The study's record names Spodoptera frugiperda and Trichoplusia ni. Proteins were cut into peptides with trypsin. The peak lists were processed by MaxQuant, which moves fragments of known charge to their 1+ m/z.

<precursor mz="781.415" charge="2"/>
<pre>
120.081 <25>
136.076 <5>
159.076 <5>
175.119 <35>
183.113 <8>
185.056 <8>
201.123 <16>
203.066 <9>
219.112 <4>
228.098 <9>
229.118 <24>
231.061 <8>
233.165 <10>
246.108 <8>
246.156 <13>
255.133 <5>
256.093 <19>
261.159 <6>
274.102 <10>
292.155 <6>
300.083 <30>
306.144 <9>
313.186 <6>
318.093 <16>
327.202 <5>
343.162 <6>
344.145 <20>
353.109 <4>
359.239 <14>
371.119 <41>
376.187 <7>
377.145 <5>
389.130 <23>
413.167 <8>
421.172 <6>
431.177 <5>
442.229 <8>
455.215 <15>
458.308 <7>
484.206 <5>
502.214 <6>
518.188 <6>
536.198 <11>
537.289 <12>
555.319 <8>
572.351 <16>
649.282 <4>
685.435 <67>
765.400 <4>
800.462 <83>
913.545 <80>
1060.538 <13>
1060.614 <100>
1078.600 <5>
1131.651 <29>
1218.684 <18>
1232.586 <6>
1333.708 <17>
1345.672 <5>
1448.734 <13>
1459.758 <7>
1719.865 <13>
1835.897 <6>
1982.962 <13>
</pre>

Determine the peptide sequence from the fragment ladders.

The precursor sits at m/z 781.415 with charge 2+, so the neutral mass is 1560.815 Da.

y ions: C-terminus first, starting mass water plus a proton (19.018):
y1 175.119: +156.101 = R
y2 246.156: +71.037 = A
y3 359.239: +113.083 = L/I
y4 458.308: +99.069 = V
y5 572.351: +114.043 = N
y6 685.435: +113.084 = L/I
y7 800.462: +115.027 = D
y8 913.545: +113.083 = L/I
y9 1060.614: +147.069 = F
y10 1131.651: +71.037 = A
y11 1218.684: +87.033 = S
y12 1333.708: +115.024 = D
y13 1448.734: +115.026 = D
Subtracting the last y ion from MH+: 113.09 = L/I

The b-ion series, read from the N-terminus, with a start of 1.007 (one proton):
b2 229.118: +228.111 = a gap (could be D + L/I, or E + V, or M + P, in either order)
b3 344.145: +115.027 = D
b4 431.177: +87.032 = S
b5 502.214: +71.037 = A
b6 649.282: +147.068 = F

IDDSAFIDLNVLAR is the matched peptide, and its calculated mass is 1560.815 Da. Caveat: nothing in these steps tells L from I.

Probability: 0.99
Peak labels: 1060.614 y9, 800.462 y7, 913.545 y8, 685.435 y6, 175.119 y1, 300.083 internal DDS-H2O, 1131.651 y10, 120.081 F immonium, 229.118 b2, 389.130 internal DDSA, 344.145 b3, 256.093 internal DSA-H2O, 1218.684 y11, 1333.708 y12, 572.351 y5, 318.093 internal DDS, 201.123 a2, 359.239 y3, 1448.734 y13, 246.156 y2, 233.165 internal FI-CO, 274.102 internal DSA, 306.144 internal SAF, 203.066 internal DS, 185.056 internal DS-H2O, 231.061 internal DD, 442.229 internal DLNV, 555.319 y5-NH3, 413.167 b4-H2O, 458.308 y4, 376.187 internal FID, 261.159 internal FI, 421.172 internal DSAF, 343.162 internal DLN, 502.214 b5, 327.202 internal LNV, 484.206 b5-H2O, 431.177 b4, 159.076 internal SA, 649.282 b6, 219.112 internal AF